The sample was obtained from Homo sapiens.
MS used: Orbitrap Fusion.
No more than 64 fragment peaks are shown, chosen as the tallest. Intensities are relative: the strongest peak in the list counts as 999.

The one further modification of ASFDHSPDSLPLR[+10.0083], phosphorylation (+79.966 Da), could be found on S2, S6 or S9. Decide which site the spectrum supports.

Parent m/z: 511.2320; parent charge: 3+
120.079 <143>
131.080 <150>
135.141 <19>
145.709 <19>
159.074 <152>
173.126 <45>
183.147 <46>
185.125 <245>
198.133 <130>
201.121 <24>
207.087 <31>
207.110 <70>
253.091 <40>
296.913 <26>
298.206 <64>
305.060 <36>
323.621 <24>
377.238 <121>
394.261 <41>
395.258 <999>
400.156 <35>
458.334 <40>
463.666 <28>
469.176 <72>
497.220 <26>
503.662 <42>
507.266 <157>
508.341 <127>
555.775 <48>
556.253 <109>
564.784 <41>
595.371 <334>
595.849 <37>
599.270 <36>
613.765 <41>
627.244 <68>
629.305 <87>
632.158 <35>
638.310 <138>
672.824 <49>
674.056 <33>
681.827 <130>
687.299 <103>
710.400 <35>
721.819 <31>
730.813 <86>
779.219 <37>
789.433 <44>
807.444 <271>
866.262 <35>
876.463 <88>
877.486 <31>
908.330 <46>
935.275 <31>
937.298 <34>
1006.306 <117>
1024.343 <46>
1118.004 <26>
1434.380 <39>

ion(s): y5 at 595.371, y6 at 710.400 and y7 at 807.444 | fits: S6 | does not fit: S9. S6 fits b2 at 159.074, y9++ at 556.253 and y11++ at 687.299; the alternative, S2, fails to. Site: S6. Peptide: ASFDHS[+79.9663]PDSLPLR[+10.0083].

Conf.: very strong
Peaks accounted for:
- 395.258: y3
- 595.371: y5
- 807.444: y7
- 185.125: y1
- 507.266: y9-H3PO4++
- 159.074: b2
- 131.080: a2
- 120.079: Imm-F
- 638.310: y11-H3PO4++
- 681.827: y12-H3PO4++
- 198.133: y3++
- 508.341: y4
- 1006.306: b9-H2O
- 556.253: y9++
- 687.299: y11++
- 876.463: y8-H3PO4
- 730.813: y12++
- 627.244: b6-H3PO4
- 298.206: y2
- 173.126: internal SL-CO
- 789.433: y7-H2O
- 503.662: b9-H2O++
- 613.765: y10++
- 564.784: y10-H3PO4++
- 253.091: internal DH
- 305.060: internal HS[+79.9663]
- 710.400: y6
- 400.156: internal FDH
- 937.298: b8
- 721.819: y12-H2O++
- 201.121: internal SL